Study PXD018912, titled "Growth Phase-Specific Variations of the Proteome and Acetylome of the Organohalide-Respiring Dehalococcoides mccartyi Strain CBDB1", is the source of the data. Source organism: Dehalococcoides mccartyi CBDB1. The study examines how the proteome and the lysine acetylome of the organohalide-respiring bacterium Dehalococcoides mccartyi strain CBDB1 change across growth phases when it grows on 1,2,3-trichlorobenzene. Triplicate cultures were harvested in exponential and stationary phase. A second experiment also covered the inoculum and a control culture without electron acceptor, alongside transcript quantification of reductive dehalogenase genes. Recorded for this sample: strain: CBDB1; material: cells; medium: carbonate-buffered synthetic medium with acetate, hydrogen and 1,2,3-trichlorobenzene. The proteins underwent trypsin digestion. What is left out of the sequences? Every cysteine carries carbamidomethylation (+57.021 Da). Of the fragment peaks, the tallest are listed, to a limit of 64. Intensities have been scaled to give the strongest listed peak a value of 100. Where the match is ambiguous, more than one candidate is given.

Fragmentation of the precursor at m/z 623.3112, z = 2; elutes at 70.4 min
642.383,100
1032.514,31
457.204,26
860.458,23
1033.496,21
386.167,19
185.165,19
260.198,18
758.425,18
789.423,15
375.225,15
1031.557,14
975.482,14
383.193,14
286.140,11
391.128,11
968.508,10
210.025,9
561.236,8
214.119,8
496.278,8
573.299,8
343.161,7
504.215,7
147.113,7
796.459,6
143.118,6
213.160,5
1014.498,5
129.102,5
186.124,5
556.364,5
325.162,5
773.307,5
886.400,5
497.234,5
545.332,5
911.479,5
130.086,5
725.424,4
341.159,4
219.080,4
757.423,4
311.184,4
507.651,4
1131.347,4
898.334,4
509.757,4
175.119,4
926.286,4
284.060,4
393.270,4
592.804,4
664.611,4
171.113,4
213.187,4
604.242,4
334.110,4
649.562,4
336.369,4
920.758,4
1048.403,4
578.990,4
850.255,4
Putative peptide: (+43.01)-GLGDAM(+15.99)PGLDIK
Assignment confidence: probable, 90%
Formula: C52H88N14O19S; Monoisotopic mass: 1244.6071 Da; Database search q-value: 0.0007; Source protein: Pyridoxal 5'-phosphate synthase subunit PdxS (pdxS, Q3ZZB8); Protein positions: 269-280; Observed mass: 1244.608 Da; Order not shown by the fragments: G8-L9
Ions assigned:
642.383,100 = y6
1032.514,31 = y10
457.204,26 = b5
860.458,23 = y8
1033.496,21 = ?
386.167,19 = b4
185.165,19 = ?
260.198,18 = y2
758.425,18 = ?
789.423,15 = y7
375.225,15 = y3
1031.557,14 = ?
975.482,14 = y9
383.193,14 = internal-PGLD
286.140,11 = internal-LGD
391.128,11 = internal-GDAM(+15.99)
968.508,10 = y10-CH4SO
210.025,9 = ?
561.236,8 = ?
214.119,8 = b2
496.278,8 = internal-PGLDI
573.299,8 = y11++
343.161,7 = ?
504.215,7 = ?
147.113,7 = y1
796.459,6 = y8-CH4SO
143.118,6 = internal-LG-CO
213.160,5 = ?
1014.498,5 = y10-H2O
129.102,5 = y1-H2O
186.124,5 = a2
556.364,5 = ?
325.162,5 = ?
773.307,5 = ?
886.400,5 = ?
497.234,5 = ?
545.332,5 = y5
911.479,5 = ?
130.086,5 = y1-NH3
725.424,4 = y7-CH4SO
341.159,4 = ?
219.080,4 = internal-AM(+15.99)
757.423,4 = ?
311.184,4 = ?
507.651,4 = ?
1131.347,4 = ?
898.334,4 = ?
509.757,4 = ?
175.119,4 = ?
926.286,4 = ?
284.060,4 = ?
393.270,4 = ?
592.804,4 = ?
664.611,4 = ?
171.113,4 = internal-LG
213.187,4 = ?
604.242,4 = b6
334.110,4 = internal-DAM(+15.99)
649.562,4 = ?
336.369,4 = ?
920.758,4 = ?
1048.403,4 = ?
578.990,4 = ?
850.255,4 = ?